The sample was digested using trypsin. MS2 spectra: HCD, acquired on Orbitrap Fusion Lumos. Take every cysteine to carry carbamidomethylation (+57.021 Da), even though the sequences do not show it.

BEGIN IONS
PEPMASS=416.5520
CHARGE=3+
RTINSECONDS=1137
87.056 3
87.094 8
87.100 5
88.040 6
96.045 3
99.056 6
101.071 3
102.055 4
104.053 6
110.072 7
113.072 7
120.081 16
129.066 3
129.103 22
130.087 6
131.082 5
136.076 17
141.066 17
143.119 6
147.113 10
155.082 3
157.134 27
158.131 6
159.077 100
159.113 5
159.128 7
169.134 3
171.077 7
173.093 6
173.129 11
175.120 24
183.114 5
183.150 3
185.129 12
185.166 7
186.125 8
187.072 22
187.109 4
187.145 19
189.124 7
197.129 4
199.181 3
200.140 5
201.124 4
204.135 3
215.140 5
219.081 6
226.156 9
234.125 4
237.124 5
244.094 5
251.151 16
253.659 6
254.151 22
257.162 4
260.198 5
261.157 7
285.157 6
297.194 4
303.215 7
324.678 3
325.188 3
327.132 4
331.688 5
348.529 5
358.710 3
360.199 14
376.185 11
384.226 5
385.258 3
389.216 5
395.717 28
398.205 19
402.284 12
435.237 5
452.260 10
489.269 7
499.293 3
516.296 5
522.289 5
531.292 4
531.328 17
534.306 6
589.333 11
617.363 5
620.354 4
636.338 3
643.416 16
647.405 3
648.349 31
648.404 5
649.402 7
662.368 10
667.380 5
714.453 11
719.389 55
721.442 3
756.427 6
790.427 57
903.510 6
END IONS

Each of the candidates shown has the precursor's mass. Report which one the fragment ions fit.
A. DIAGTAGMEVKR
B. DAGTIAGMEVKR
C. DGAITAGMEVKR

Candidate B.

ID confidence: confident, 99%
Fragment matches: 88.040: a1; 101.071: internal AG-CO; 102.055: E immonium; 104.053: M immonium; 129.066: internal AG; 157.134: internal IA-CO; 159.077: a2; 175.120: y1; 185.129: internal IA; 187.072: b2; 187.145: internal TI-CO; 197.129: internal TI-H2O; 215.140: internal TI; 244.094: b3; 257.162: y4-H2O 2+; 303.215: y2; 327.132: b4-H2O; 331.688: y5 2+; 360.199: y6 2+; 385.258: y3-NH3; 395.717: y7 2+; 402.284: y3; 452.260: y8 2+; 522.289: y10-H2O 2+; 531.292: y10 2+; 531.328: y4; 662.368: y5; 719.389: y6; 790.427: y7; 903.510: y8